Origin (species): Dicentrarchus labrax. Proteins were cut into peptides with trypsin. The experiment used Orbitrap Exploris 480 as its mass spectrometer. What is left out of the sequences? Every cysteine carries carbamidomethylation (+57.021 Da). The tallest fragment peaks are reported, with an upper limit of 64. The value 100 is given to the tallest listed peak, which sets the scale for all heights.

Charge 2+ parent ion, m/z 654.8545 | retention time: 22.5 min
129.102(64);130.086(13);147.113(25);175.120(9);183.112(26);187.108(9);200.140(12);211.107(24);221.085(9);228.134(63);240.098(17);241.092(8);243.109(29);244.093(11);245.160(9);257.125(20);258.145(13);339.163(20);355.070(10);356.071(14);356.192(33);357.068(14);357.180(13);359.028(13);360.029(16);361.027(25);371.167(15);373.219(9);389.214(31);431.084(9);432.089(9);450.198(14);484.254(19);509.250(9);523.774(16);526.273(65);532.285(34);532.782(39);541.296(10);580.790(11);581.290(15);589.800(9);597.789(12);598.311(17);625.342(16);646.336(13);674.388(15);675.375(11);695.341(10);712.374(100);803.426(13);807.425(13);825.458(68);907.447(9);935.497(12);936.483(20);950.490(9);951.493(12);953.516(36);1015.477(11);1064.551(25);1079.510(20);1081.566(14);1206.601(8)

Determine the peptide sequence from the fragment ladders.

Taking the precursor at m/z 654.8545 with its charge of 2+, we get a neutral mass of 1307.694 Da.

The y ions, taken from the C-terminus, build up from water plus a proton (19.018):
y1 147.113: +128.095 = K
y3 389.214: +242.101 = a mass that would fit N + Q
y4 526.273: +137.059 = H
y5 625.342: +99.069 = V
y6 712.374: +87.032 = S
y7 825.458: +113.084 = L/I
y8 953.516: +128.058 = Q
y9 1081.566: +128.050 = Q
The last y ion falls 227.14 short of MH+, which corresponds to a mass that would fit A + R, or L/I + N, or Q + V

b series, reading in from the N-terminus, initial value a proton (1.007):
b2 228.134: +227.127 = a mass that would fit A + R, or L/I + N, or Q + V
b3 356.192: +128.058 = Q
b4 484.254: +128.062 = Q

Partial sequence: [227.127]QQLSVH[242.101]K. L stands for leucine or isoleucine, which have the same mass.

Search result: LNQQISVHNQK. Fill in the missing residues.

The gap of 227.127 is LN, calculated 227.127.
The gap of 242.101 is NQ, calculated 242.102.
Total: 1307.695 Da calculated, 1307.694 Da from the precursor.

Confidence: 99%
Fragment annotation:
m/z 129.102: y1-H2O
m/z 130.086: y1-NH3
m/z 147.113: y1
m/z 187.108: internal SV
m/z 200.140: a2
m/z 211.107: b2-NH3
m/z 228.134: b2
m/z 243.109: internal NQ
m/z 257.125: internal QQ
m/z 258.145: y2-NH3
m/z 339.163: b3-NH3
m/z 356.192: b3
m/z 371.167: internal NQQ
m/z 389.214: y3
m/z 484.254: b4
m/z 509.250: y4-NH3
m/z 526.273: y4
m/z 532.285: y9-H2O++
m/z 532.782: y9-NH3++
m/z 541.296: y9++
m/z 589.800: y10-NH3++
m/z 598.311: y10++
m/z 625.342: y5
m/z 646.336: parent-NH3++
m/z 695.341: y6-NH3
m/z 712.374: y6
m/z 825.458: y7
m/z 935.497: y8-H2O
m/z 936.483: y8-NH3
m/z 953.516: y8
m/z 1064.551: y9-NH3
m/z 1081.566: y9